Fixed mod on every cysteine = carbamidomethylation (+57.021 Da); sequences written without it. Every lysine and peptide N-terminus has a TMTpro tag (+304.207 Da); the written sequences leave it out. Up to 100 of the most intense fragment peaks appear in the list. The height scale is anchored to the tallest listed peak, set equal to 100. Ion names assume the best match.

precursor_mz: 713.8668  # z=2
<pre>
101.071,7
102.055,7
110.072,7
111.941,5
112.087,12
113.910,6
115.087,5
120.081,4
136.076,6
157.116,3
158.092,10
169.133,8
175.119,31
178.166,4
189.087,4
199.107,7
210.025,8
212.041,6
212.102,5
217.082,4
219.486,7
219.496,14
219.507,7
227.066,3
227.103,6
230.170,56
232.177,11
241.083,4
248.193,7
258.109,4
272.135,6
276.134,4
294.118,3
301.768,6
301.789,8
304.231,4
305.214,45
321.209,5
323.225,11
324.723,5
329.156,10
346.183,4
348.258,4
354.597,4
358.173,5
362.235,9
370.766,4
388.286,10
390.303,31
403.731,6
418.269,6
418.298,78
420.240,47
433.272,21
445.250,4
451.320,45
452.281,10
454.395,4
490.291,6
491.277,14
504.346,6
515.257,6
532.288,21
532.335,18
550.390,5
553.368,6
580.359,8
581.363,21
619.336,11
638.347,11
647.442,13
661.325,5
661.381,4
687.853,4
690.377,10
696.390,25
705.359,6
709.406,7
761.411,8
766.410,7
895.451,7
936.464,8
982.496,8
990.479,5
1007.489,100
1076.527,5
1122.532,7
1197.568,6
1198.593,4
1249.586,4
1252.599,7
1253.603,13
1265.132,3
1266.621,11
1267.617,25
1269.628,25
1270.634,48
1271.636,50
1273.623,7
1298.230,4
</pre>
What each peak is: y1 = 175.12 | y3 = 346.18 | y4 = 445.25 | y5 = 532.29 | y6 = 661.33 | y8 = 936.46 | y9 = 1007.49 | b1 = 420.24 | b2 = 491.28 | b3 = 638.35 | b4 = 766.41 | b5 = 895.45 | b6 = 982.50 | b9 = 1252.60 | y1-NH3 = 158.09 | y2-NH3 = 272.14 | y3-NH3 = 329.16 | y5-NH3 = 515.26 | y9-NH3 = 990.48 | precursor-NH3^2 = 705.36 | int SVGN = 358.17 | imm. Q = 101.07 | imm. E = 102.06 | imm. R-NH3 = 112.09 | imm. F = 120.08 | tag ion = 305.21
Proposed peptide: N(deam)AFQESVGNR, almost certain
Molecular formula: C54[13C]7H96N16[15N]2O21 | Backbone bonds with an ion: 8 of 9 | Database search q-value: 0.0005 | Protein: Fatty-acid-binding protein 1 (FAP1, Q9M1X2) | Precursor neutral mass: 1425.719 Da

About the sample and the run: Source organism: Arabidopsis thaliana. Proteolytic enzyme: trypsin. Acquisition details: instrument Q Exactive HF, fragmentation HCD.